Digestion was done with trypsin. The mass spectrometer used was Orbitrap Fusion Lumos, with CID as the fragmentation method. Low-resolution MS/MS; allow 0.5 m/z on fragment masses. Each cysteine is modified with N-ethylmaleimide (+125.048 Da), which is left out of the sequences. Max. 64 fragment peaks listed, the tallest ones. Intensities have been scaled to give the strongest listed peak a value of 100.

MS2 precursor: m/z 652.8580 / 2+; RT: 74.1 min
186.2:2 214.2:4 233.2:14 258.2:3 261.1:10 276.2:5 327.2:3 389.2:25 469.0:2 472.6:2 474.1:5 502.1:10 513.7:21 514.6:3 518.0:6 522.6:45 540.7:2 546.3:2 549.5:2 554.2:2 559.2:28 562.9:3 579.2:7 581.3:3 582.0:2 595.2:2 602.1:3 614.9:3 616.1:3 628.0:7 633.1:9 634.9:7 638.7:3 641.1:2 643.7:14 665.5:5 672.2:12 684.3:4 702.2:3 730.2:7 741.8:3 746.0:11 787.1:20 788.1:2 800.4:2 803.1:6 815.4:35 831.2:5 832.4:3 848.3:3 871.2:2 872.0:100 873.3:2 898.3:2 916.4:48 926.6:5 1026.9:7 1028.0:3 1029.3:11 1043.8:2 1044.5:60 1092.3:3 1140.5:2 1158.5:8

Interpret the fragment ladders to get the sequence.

Taking the precursor at m/z 652.8580 with its charge of 2+, we get a neutral mass of 1303.701 Da.

y series read C-terminus first; origin at water plus a proton (19.018):
y2 276.2: +257.2 = a gap (could be A + W, or E + K/Q, or R + T, in either order)
y4 502.1: +225.9 = a gap (could be E + P, or L/I + L/I, in either order)
y5 559.2: +57.1 = G
y6 672.2: +113.0 = L/I
y7 787.1: +114.9 = D
y8 916.4: +129.3 = E
y9 1044.5: +128.1 = K/Q
Subtract the last y ion from the whole peptide (MH+): 260.2 = a gap (could be E + M, or F + L/I, or L/I + M(+15.99), or P + Y, in either order)

Start at 1.007 (a proton) and follow the b series from the N-terminus:
b2 261.1: +260.1 = a gap (could be E + M, or F + L/I, or L/I + M(+15.99), or P + Y, in either order)
b4 518.0: +256.9 = a gap (could be A + W, or E + K/Q, or R + T, in either order)
b5 633.1: +115.1 = D
b6 746.0: +112.9 = L/I
b7 803.1: +57.1 = G
b9 1029.3: +226.2 = a gap (could be E + P, or L/I + L/I, in either order)
b10 1158.5: +129.2 = E
How far from the last b ion to MH+ minus water? 128.2 = K/Q

These steps get as far as <gap 260.1>(K/Q)EDLG<gap 226.2>E(K/Q), leaving the gaps open. Mass does not tell L from I, so L stands for either.

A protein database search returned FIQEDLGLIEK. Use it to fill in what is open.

260.1 = FI (calculated 260.152)
226.2 = LI (calculated 226.168)
Its calculated mass is 1303.702 Da, and the precursor gives 1303.701.

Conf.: secure, 99%
Peak labels: 233.2: a2, 261.1: b2, 276.2: y2, 389.2: y3 or b3, 502.1: y4, 513.7: y9-H2O^2+, 518.0: b4, 522.6: y9^2+, 559.2: y5, 579.2: y10^2+, 633.1: b5, 643.7: p-H2O^2+, 672.2: y6, 746.0: b6, 787.1: y7, 788.1: y7 isotope, 803.1: b7, 916.4: y8, 1029.3: b9, 1044.5: y9, 1158.5: b10